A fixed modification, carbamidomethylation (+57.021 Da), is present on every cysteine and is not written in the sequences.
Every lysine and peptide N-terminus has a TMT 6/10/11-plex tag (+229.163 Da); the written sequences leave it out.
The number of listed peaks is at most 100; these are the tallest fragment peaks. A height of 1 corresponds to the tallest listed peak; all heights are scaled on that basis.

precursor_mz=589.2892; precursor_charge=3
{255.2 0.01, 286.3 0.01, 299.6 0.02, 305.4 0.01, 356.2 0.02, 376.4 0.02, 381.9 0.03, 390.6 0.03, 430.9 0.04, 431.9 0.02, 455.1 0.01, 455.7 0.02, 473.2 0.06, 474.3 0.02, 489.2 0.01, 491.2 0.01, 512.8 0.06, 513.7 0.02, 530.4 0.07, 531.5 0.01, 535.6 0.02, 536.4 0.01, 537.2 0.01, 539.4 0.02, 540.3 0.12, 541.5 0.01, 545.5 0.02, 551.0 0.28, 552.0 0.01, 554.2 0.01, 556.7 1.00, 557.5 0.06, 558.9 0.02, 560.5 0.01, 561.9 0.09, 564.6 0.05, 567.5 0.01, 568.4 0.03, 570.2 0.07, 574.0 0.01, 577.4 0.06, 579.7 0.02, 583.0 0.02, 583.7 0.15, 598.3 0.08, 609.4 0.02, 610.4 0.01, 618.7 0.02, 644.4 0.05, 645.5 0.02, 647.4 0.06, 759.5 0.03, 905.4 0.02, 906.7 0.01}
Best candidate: SGSHLS[+79.9663]EDNGPK
Confidence in the match: likely, 80%
Close rivals: S[+79.9663]GSHLSEDNGPK, unlikely, 15%; SGS[+79.9663]HLSEDNGPK, unlikely, 5%
Positional isomers that this scan does not fully resolve.
Protein: Isoform 2 of Disks large-associated protein 4 (Dlgap4, B1AZP2-2); Observed mass: 1764.846 Da
Fragment ions (first sequence): 473.2: y2 +PK | 530.4: y3 +G | 644.4: y4 +N | 759.5: y5 +D | 561.9: b8^2 | 618.7: b9^2 +N | 390.6: b6-H3PO4^2 | 512.8: b8-H3PO4^2 | 556.7: parent-H3PO4^3 | 474.3: y2 isotope | 531.5: y3 isotope | 645.5: y4 isotope

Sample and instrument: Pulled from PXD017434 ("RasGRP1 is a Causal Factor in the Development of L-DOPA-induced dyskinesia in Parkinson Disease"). Sampled organism(s): Mus musculus. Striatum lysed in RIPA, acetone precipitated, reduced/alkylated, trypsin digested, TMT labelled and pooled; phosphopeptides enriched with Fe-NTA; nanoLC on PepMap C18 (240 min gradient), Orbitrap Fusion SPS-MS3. The sample: material: striatum; treatment: L-DOPA; extract: phosphopeptide enrichment (Fe-NTA). The sample was digested using trypsin. Peptides were fragmented with CID and the spectra were recorded on Orbitrap Fusion. The fragment scans are low resolution (about ±0.5 m/z).